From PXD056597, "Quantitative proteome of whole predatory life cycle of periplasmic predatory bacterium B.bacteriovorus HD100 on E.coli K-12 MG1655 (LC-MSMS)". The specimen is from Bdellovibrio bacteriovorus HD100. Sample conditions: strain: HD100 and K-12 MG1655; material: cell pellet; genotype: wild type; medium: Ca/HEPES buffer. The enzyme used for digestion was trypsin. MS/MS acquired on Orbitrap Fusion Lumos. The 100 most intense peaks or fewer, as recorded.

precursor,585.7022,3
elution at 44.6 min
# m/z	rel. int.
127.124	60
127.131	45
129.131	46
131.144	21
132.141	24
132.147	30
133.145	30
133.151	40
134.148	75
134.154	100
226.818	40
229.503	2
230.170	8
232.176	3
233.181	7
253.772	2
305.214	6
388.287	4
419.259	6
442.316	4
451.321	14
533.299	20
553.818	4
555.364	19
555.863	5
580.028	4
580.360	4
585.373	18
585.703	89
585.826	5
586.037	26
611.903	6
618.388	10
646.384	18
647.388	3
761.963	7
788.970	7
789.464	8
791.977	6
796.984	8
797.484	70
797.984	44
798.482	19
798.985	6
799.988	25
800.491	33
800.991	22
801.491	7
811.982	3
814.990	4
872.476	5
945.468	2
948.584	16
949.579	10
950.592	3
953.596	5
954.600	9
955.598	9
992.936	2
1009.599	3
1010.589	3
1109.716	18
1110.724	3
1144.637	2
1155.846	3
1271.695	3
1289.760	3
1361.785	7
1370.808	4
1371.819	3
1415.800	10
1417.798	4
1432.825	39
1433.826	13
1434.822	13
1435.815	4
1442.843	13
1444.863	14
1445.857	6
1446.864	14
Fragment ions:
* 451.321 = y1
* 442.316 = y2^2
* 1109.716 = y4
* 555.364 = y4^2
* 611.903 = y5^2
* 419.259 = b1
* 533.299 = b2
* 646.384 = b3
* 872.476 = b5
* 618.388 = a3
* 580.028 = precursor-NH3^3
* 585.703 = precursor^3
* 305.214 = whole tag
* 127.124 = tag reporter
* 127.131 = tag reporter
* 129.131 = tag reporter
* 131.144 = tag reporter
* 132.141 = tag reporter
* 132.147 = tag reporter
* 133.145 = tag reporter
* 133.151 = tag reporter
* 134.148 = tag reporter
* 134.154 = tag reporter
* 555.863 = y4^2 isotope
* 580.360 = precursor-NH3^3 isotope
* 586.037 = precursor^3 isotope
* 647.388 = b3 isotope
* 1110.724 = y4 isotope
Candidate: (+304.21)-NNLPEK(+304.21)K(+304.21) (prob. 99%)
Modifications: a TMTpro tag on the N-terminus, a TMTpro tag on K6 and a TMTpro tag on K7 | Theoretical neutral mass: 1754.0872 Da | Precursor mass error: -1.4 ppm | Protein's organism: Bdellovibrio bacteriovorus | Stretches of unproven order: P4-E5